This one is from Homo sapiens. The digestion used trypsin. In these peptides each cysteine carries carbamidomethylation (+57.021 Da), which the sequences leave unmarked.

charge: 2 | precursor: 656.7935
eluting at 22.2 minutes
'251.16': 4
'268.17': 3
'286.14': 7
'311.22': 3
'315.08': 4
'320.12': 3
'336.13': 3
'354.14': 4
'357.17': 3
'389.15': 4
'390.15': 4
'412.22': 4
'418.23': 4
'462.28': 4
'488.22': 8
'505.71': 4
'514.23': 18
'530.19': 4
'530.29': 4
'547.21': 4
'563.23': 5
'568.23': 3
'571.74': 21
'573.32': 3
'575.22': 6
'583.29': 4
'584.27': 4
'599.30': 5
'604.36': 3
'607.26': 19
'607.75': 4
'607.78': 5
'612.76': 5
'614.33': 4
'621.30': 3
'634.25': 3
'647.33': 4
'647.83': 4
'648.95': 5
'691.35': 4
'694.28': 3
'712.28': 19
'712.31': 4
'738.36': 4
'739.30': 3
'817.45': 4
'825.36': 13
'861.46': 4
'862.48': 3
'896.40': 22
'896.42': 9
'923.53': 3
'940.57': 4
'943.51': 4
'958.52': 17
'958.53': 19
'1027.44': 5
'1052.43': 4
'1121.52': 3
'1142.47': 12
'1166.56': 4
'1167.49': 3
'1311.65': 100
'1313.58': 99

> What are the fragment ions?
286.14	b3
389.15	internal ADMA
488.22	b5
505.71	y8-NH3++
514.23	y8++
563.23	y9-NH3++
571.74	y9++
575.22	y4
583.29	b6-H2O
607.26	y10++
712.28	y5
738.36	b7
825.36	y6
896.40	y7
1027.44	y8
1052.43	b9
1142.47	y9

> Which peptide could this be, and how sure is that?
VADMALHY[+79.9663]ANK - very high, 99%

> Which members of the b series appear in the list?
b3, b5, b7 and b9.